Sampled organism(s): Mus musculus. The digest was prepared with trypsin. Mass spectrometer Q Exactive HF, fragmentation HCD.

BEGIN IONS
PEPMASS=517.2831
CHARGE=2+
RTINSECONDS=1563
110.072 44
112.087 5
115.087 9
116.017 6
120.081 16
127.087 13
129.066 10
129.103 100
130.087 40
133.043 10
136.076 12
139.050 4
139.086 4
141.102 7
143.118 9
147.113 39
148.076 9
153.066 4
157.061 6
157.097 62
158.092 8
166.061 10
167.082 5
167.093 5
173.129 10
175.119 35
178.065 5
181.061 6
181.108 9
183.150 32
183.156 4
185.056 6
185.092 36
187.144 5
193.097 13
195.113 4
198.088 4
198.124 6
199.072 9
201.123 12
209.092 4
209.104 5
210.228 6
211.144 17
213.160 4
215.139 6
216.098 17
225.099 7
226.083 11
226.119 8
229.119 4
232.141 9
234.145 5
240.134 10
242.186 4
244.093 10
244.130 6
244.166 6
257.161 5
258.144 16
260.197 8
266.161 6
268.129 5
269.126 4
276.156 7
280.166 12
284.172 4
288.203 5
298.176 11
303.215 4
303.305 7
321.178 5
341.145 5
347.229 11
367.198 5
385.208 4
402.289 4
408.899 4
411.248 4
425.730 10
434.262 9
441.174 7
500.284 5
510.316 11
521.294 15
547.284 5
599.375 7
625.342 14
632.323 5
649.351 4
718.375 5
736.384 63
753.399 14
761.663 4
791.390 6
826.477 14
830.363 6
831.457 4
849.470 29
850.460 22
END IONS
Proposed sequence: SPLSQSSSLK
Match confidence: confident
PTMs: none | Formula: C43H76N12O17 | Monoisotopic mass: 1032.5451 Da | Precursor mass error: +6.3 ppm | Share of listed intensity explained: 40% | Bond coverage: 8 of 9 | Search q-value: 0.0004 | Protein match: Envoplakin (Evpl, Q9D952) | Protein positions: 551-560 | Neutral mass: 1032.552 Da | Order not shown by the fragments: S1-P2
Fragment assignments:
y1-H2O 129.103
y1-NH3 130.087
y1 147.113
a2 157.097
b2-H2O 167.082
b2 185.092
y2-H2O 242.186
y2 260.197
b3-H2O 280.166
b3 298.176
y3 347.229
b4-H2O 367.198
b4 385.208
y4 434.262
y5 521.294
y6-NH3 632.323
y6 649.351
y7-H2O 718.375
y7 736.384
y8-H2O 831.457
y8 849.470